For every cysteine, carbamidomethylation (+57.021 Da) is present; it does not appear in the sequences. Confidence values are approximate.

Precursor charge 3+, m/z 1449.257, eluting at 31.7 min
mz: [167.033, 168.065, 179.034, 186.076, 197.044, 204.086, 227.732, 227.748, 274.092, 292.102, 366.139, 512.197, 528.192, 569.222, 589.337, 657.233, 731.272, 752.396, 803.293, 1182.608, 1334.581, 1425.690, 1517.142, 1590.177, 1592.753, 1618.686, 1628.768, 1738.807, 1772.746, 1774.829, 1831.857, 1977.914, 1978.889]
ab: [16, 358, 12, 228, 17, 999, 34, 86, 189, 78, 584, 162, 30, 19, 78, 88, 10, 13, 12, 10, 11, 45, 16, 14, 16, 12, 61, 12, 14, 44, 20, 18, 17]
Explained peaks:
168.065	ox HexNAc-2H2O
186.076	ox HexNAc-H2O
204.086	ox HexNAc
274.092	ox NeuAc-H2O
292.102	ox NeuAc
366.139	ox HexHexNAc
512.197	ox HexHexNAcFuc
528.192	ox Hex2HexNAc
589.337	y(5)
657.233	ox HexHexNAcNeuAc
752.396	y(6)
1182.608	y(10)
1425.690	Y0
1628.768	Y1
1774.829	Y1+Fuc
1831.857	Y2
1977.914	Y2+Fuc
Possible peptides:
  N[Glycan:HexNAc6Hex6Fuc1NeuAc2]ESLETYPLTMK with an M+1 precursor: 90%
Molecular formula: C174H282N22O102S
Explained intensity: 90%
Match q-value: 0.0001
Measured neutral mass: 4344.749 Da (M+1 peak)
Residues whose order the peaks leave open: N1-E2, S3-T6, P8-K12

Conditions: Peptides were generated by digestion with trypsin. MS2 fragmentation method: HCD.